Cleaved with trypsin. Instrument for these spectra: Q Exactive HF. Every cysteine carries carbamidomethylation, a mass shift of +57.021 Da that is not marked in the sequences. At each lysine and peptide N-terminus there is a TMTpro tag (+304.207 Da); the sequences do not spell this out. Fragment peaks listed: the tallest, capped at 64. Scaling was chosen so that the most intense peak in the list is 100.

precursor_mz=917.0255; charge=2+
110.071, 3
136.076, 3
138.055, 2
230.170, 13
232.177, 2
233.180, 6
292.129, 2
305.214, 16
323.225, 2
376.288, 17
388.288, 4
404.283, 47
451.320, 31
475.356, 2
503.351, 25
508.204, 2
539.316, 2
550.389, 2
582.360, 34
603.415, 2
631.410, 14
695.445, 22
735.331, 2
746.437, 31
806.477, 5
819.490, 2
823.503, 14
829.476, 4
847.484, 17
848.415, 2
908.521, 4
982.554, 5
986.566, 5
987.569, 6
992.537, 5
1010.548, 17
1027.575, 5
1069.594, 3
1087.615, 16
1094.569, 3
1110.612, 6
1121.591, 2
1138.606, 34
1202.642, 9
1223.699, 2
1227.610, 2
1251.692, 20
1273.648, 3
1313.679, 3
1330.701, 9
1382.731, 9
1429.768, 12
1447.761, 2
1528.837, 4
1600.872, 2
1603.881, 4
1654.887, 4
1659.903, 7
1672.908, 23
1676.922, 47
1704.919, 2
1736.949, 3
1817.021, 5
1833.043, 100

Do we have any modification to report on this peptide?
No, there is none to report.

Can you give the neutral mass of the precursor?
1832.036 Da, the result of (m/z minus 1.00728) times 2.

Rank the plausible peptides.
- VVQDTYQIMK	99%

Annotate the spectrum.
imm Y at 136.076; int(YQ) at 292.129; whole tag at 305.214; a1 at 376.288; b1 at 404.283; y1 at 451.320; a2 at 475.356; b2 at 503.351; int(QDTY) at 508.204; y2 at 582.360; a3 at 603.415; b3 at 631.410; y3 at 695.445; b4 at 746.437; y4-17 at 806.477; a5 at 819.490; y4 at 823.503; b5-18 at 829.476; b5 at 847.484; precursor-17^2+ at 908.521; a6 at 982.554; y5 at 986.566; y5 M+1 at 987.569; b6-18 at 992.537; b6 at 1010.548; y6-18 at 1069.594; y6 at 1087.615; a7 at 1110.612; b7 at 1138.606; y7 at 1202.642; a8 at 1223.699; b8 at 1251.692; y8-17 at 1313.679; y8 at 1330.701; b9 at 1382.731; y9 at 1429.768; precursor at 1833.043

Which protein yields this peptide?
Hepatocyte growth factor-regulated tyrosine kinase substrate (Hgs, Q9JJ50), residues 127 to 136.

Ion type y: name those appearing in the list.
y1, y2, y3, y4, y5, y6, y7, y8 and y9.

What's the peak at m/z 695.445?
The peak at m/z 695.445 belongs to y3, i.e. the last 3 residues (IMK), charge 1+.

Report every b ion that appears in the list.
b1, b2, b3, b4, b5, b6, b7, b8 and b9.